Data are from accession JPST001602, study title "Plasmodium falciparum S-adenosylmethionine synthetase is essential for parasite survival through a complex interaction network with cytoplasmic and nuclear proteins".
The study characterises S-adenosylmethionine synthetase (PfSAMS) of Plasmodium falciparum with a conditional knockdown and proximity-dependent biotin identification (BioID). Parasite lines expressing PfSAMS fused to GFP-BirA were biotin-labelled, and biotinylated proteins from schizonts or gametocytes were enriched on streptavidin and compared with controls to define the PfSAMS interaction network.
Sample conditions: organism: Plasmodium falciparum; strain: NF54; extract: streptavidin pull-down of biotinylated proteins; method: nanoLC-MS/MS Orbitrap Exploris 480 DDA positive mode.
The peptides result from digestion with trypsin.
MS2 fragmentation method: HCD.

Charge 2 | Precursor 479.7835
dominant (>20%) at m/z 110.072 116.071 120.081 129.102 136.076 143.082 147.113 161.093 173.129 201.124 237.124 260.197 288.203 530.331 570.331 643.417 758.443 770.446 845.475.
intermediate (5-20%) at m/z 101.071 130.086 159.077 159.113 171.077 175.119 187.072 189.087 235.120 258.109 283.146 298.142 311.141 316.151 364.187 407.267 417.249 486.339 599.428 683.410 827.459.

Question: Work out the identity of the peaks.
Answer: 175.119 y1 | 288.203 y2 | 417.249 y3 | 530.331 y4 | 643.417 y5 | 758.443 y6 | 845.475 y7 | 201.124 b2 | 316.151 b3 | 827.459 y7-H2O | 298.142 b3-H2O | 173.129 a2

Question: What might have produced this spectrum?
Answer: ISDIIELR
Est. probability: 99%
Apparently also in the isolation window: STSIYFLK [z=2] - 147.113 y1 | 189.087 b2 | 260.197 y2 | 407.267 y3 | 570.331 y4 | 683.410 y5 | 770.446 y6